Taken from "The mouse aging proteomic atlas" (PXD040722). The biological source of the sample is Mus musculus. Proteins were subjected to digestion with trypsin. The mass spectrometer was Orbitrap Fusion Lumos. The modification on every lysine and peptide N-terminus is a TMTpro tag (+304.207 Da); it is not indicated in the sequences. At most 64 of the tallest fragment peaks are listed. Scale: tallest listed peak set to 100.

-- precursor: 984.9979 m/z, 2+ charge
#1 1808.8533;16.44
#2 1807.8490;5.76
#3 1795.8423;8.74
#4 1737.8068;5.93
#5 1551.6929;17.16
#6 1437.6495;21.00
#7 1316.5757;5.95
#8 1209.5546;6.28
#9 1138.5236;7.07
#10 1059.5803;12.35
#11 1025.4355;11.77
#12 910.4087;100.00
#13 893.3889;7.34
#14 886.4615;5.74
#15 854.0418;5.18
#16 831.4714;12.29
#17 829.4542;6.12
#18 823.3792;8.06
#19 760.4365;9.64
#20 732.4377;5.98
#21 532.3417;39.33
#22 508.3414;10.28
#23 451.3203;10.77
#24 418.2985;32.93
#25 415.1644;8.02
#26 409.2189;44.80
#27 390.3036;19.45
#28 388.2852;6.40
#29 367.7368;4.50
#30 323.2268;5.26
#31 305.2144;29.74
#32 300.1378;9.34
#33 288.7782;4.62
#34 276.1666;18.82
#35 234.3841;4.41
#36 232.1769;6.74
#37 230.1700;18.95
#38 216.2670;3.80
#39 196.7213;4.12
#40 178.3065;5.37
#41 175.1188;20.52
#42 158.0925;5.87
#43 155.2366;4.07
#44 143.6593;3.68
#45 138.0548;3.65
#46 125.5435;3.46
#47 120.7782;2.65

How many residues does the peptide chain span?
Number of residues: 15.

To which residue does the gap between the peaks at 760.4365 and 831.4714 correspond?
Subtraction gives 71.0349, which matches the residue mass of alanine (A) (71.0371).

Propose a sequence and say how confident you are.
LNPMAIDSPAMDFSR
Est. probability: 99%
Lower-ranked matches: none

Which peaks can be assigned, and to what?
910.41 -> y8, 409.22 -> y3, 532.34 -> b2, 418.30 -> b1, 305.21 -> tag ion, 1437.65 -> y13, 175.12 -> y1, 390.30 -> a1, 1551.69 -> y14, 1059.58 -> b7, 831.47 -> b5, 1025.44 -> y9, 760.44 -> b4, 300.14 -> int(PMA), 823.38 -> y7, 415.16 -> int(PAMD), 893.39 -> y8-NH3, 1138.52 -> y10, 1209.55 -> y11, 732.44 -> a4, 158.09 -> y1-NH3

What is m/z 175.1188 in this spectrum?
That's y1 at m/z 175.1188, in other words the last residue (R), charge 1+.

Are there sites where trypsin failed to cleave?
No missed sites.

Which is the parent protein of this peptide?
B-cell lymphoma/leukemia 11B (Bcl11b, Q99PV8), residues 351 to 365.

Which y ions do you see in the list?
y1, y3, y7, y8, y9, y10, y11, y13 and y14.